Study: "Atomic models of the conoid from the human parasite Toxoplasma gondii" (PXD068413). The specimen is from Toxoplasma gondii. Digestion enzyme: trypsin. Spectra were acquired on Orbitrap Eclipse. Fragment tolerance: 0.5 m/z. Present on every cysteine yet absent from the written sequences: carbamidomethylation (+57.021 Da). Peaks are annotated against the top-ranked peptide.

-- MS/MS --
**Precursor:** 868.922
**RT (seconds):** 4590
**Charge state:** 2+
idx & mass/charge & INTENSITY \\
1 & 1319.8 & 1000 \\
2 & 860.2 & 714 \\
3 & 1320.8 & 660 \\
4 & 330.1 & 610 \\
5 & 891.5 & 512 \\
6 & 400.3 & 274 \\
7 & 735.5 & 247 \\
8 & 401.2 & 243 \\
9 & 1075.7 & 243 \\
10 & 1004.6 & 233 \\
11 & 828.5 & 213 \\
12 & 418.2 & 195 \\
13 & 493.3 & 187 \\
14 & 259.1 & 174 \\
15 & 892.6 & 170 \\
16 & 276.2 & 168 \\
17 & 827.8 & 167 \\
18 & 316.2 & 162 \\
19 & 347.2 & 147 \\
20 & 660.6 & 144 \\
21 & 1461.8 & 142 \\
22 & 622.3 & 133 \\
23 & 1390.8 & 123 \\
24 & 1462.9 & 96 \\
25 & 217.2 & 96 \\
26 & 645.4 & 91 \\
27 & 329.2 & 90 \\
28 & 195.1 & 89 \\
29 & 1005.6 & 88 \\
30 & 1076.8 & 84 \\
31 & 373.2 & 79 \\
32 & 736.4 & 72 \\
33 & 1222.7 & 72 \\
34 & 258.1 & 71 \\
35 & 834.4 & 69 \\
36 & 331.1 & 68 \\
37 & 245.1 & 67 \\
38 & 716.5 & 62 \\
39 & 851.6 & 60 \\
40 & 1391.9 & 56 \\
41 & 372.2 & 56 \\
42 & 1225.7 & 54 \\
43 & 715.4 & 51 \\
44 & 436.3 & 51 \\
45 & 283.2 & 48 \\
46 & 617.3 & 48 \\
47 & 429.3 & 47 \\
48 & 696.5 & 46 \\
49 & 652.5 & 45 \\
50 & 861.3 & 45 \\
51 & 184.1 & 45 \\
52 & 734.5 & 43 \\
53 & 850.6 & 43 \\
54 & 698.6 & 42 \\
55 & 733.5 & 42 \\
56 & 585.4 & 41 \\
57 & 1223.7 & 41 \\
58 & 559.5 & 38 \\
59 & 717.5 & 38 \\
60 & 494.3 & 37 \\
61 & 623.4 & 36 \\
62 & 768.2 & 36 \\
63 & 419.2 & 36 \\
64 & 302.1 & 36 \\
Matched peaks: 436.3 y3 +CEK; 493.3 y4 +G; 622.3 y5 +E; 735.5 y6 +L; 834.4 y7 +V; 891.5 y8 +G; 1004.6 y9 +I; 1075.7 y10 +A; 1222.7 y11 +F; 1319.8 y12 +P; 660.6 y12^2+; 1390.8 y13 +A; 1461.8 y14 +A; 347.2 b3 +QM[+15.9949]A; 418.2 b4 +A; 733.5 b7 +PFA; 259.1 b2-NH3; 329.2 b3-H2O; 330.1 b3-NH3; 400.3 b4-H2O; 645.4 b6-NH3; 715.4 b7-H2O; 716.5 b7-NH3; 828.5 b8-H2O; 276.2 b2 or y2; 860.2 precursor-H2O^2+; 494.3 y4 isotope; 623.4 y5 isotope; 717.5 b7-NH3 isotope; 736.4 y6 isotope; 892.6 y8 isotope; 1005.6 y9 isotope; 1076.8 y10 isotope; 1223.7 y11 isotope; 1320.8 y12 isotope; 1391.9 y13 isotope; 1462.9 y14 isotope
Best hit: QM[+15.9949]AAPFAIGVLEGCEK
ID confidence: almost certain, 99%
PTMs: oxidation on M2 | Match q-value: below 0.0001 | From protein: Cytochrome b5 family heme/steroid binding domain-containing protein (TGME49_276110, S8F7T0) | Protein's organism: Toxoplasma gondii